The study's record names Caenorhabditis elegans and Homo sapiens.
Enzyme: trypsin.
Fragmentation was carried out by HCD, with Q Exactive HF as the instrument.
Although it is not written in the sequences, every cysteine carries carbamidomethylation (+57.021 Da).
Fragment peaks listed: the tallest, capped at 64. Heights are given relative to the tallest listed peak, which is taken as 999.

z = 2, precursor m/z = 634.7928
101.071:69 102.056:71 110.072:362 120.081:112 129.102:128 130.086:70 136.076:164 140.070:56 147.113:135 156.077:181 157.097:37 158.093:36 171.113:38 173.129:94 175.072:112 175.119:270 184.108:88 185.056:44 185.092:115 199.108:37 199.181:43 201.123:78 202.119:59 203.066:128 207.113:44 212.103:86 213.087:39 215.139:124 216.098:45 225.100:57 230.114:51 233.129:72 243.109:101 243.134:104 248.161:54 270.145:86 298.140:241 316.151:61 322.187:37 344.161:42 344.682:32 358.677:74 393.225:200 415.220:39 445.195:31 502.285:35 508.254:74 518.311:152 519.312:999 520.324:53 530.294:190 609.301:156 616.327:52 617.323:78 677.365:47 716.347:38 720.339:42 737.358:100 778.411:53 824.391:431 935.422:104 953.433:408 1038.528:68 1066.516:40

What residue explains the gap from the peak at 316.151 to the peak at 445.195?
Peak-to-peak difference 129.044; matches glutamate (E), residue mass 129.043.

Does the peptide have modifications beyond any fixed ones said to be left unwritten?
No.

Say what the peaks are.
175.119 [y1], 322.187 [y2], 393.225 [y3], 508.254 [y4], 609.301 [y5], 737.358 [y6], 824.391 [y7], 953.433 [y8], 1066.516 [y9], 203.066 [b2], 316.151 [b3], 445.195 [b4], 158.093 [y1-NH3], 935.422 [y8-H2O], 185.056 [b2-H2O], 298.140 [b3-H2O], 175.072 [a2], 101.071 [imm Q], 102.056 [imm E], 120.081 [imm F]

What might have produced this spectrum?
DSIESQTDAFR
Estimated confidence: 0.99
Looks chimeric with: QTPYTFPGGTAK [z=2] - 147.113 [y1], 230.114 [b2], 530.294 [y6], 677.365 [y7], 778.411 [y8], 1038.528 [y10]